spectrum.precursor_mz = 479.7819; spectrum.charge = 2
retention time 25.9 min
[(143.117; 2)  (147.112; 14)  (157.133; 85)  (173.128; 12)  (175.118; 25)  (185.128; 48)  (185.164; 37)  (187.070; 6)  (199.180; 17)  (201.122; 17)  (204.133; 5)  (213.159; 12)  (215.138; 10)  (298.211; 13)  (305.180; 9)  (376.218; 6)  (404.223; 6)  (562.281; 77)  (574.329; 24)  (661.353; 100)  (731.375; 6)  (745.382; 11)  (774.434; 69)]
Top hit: AIIVADATGK, 0.99
Mods: none; Chemical formula: C42H75N11O14; Precursor mass error: -0.3 ppm; Intensity explained: 79%; Residues whose order the peaks leave open: A1-I2, A5-D6
Assignments:
[(143.117; 2)(unknown)  (147.112; 14)(y1)  (157.133; 85)(a2)  (173.128; 12)(unknown)  (175.118; 25)(unknown)  (185.128; 48)(b2)  (185.164; 37)(int. IV-CO)  (187.070; 6)(int. AD)  (199.180; 17)(unknown)  (201.122; 17)(unknown)  (204.133; 5)(y2)  (213.159; 12)(int. IV)  (215.138; 10)(unknown)  (298.211; 13)(b3)  (305.180; 9)(y3)  (376.218; 6)(y4)  (404.223; 6)(unknown)  (562.281; 77)(y6)  (574.329; 24)(unknown)  (661.353; 100)(y7)  (731.375; 6)(unknown)  (745.382; 11)(unknown)  (774.434; 69)(y8)]

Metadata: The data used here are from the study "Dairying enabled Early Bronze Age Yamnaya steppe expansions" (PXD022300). Protein digestion was performed with trypsin. Instrument of acquisition: Q Exactive HF.